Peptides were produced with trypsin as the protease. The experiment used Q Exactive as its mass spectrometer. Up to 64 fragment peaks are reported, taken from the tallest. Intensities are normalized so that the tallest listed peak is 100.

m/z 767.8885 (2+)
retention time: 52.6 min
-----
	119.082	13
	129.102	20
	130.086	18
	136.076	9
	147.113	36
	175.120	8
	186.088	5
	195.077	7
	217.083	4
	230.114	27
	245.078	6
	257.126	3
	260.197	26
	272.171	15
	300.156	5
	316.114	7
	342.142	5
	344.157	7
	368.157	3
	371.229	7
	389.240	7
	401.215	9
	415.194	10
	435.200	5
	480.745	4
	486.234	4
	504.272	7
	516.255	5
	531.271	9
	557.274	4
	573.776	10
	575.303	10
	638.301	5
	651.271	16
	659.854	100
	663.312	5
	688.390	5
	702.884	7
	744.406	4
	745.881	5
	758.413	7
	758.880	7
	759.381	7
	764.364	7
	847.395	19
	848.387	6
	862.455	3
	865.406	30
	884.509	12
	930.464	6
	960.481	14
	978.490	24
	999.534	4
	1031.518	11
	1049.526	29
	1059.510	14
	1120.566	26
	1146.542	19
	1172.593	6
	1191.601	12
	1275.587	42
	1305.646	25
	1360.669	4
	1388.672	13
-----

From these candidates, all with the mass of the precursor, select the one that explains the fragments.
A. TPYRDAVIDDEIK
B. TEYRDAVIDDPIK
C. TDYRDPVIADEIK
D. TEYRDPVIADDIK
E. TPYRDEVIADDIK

C. Compare the matched b and y ions: 11 for A, 5 for B, 20 for C, 5 for D and 5 for E.

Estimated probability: 0.99
Fragment ions: y1 at 147.113; y2 at 260.197; y3 at 389.240; y4 at 504.272; y5 at 575.303; y6 at 688.390; y8 at 884.509; y9 at 999.534; y11++ at 659.854; b2 at 217.083; b5 at 651.271; b7 at 847.395; b8 at 960.481; b8++ at 480.745; b9 at 1031.518; b10 at 1146.542; b10++ at 573.776; b11 at 1275.587; b11++ at 638.301; b12 at 1388.672; y1-H2O at 129.102; y1-NH3 at 130.086; y3-H2O at 371.229; b7-H2O++ at 415.194; a12 at 1360.669; p-H2O++ at 758.880; p-NH3++ at 759.381; internal DE at 245.078; internal IAD at 300.156; internal ADE at 316.114; internal DYR at 435.200; Y immonium at 136.076